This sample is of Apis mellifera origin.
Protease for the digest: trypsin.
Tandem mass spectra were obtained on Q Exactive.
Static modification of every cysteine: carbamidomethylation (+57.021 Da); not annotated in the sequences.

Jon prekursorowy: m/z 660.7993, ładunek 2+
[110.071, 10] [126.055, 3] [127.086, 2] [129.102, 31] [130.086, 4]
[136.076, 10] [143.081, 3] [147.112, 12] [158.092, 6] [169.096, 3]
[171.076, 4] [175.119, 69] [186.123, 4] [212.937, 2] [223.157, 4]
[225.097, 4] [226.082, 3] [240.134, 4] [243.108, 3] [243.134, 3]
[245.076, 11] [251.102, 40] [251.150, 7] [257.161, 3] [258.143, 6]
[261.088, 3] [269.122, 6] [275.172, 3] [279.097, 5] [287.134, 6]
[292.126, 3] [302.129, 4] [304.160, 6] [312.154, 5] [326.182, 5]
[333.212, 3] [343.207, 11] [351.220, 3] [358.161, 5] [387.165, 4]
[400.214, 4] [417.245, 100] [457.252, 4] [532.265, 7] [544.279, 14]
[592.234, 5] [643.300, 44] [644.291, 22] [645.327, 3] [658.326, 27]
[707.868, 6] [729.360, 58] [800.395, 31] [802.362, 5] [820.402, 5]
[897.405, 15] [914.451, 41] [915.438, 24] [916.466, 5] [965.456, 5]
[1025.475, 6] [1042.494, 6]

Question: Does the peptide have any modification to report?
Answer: No.

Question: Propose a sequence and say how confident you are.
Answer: DYQNAANSNPAR
Estimated probability: 99%
Also possible: nothing close

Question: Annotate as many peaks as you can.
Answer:
ion	m/z
imm. Y	136.076
AA internal	143.081
y1-NH3	158.092
PA internal	169.096
y1	175.119
QN internal	243.108
a2	251.102
b2-H2O	261.088
b2	279.097
YQ internal	292.126
y3-NH3	326.182
y3	343.207
y4	457.252
y5	544.279
b5	592.234
y6	658.326
y7	729.360
y8	800.395
y9-NH3	897.405
y9	914.451
y10-NH3	1025.475
y10	1042.494

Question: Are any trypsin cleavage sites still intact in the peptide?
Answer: Count: 0.

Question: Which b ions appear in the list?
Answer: b2 and b5.

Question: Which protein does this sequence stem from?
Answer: Chascon-like isoform X1 (LOC100578439, A0A7M7MQ57), residues 392 to 403.

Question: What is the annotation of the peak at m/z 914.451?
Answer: m/z 914.451: y9, the last 9 residues (NAANSNPAR), charge 1+.